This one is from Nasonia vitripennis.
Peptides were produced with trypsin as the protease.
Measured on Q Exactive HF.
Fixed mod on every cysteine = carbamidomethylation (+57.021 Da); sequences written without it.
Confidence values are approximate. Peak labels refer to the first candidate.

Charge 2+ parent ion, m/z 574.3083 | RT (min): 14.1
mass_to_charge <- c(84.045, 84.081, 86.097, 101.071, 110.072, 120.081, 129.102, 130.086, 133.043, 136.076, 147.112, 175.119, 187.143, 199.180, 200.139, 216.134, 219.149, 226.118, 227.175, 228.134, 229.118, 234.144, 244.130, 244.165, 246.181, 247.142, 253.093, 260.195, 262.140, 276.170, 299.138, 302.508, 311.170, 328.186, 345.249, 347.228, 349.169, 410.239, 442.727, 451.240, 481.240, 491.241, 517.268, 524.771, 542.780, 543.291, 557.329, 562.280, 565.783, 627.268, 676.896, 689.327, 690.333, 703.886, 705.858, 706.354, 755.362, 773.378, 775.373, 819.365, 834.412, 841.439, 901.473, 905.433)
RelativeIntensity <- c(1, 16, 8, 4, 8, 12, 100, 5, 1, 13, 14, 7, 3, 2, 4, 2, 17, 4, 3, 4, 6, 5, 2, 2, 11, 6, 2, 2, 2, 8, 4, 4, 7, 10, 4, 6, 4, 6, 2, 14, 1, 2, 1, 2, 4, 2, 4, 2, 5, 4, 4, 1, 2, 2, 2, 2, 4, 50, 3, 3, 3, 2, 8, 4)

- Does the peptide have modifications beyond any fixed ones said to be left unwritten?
  None to report.

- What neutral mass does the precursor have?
  The calculation (m/z − 1.00728) × 2 returns 1146.602 Da.

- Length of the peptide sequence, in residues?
  Its length is 10 residues.

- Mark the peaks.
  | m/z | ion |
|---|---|
| 147.112 | y1 +K |
| 262.140 | y2 +D |
| 491.241 | y4 +TQ |
| 562.280 | y5 +A |
| 773.378 | y7 +PN |
| 901.473 | y8 +K |
| 451.240 | y8^2 |
| 524.771 | y9^2 +F |
| 247.142 | b2 +VF |
| 129.102 | y1-18 |
| 130.086 | y1-17 |
| 244.130 | y2-18 |
| 755.362 | y7-18 |
| 442.727 | y8-17^2 |
| 219.149 | a2 |
| 627.268 | PNATQD internal |
| 84.045 | imm Q-17 |
| 84.081 | imm K-17 |
| 101.071 | imm Q |
| 120.081 | imm F |

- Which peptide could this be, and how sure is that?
  VFKPNATQDK, almost certain

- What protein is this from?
  Kinesin-like protein (A0A7M7TDY1), residues 62 to 71 (other genes whose proteins hold it: 8).

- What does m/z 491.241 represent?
  The peak at m/z 491.241 is assigned to y4, which represents the last 4 residues (TQDK), charge 1+.

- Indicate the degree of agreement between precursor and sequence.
  Calculated m/z: 574.3089; error: -1.1 ppm.

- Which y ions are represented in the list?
  y1, y2, y4, y5, y7, y8 and y9.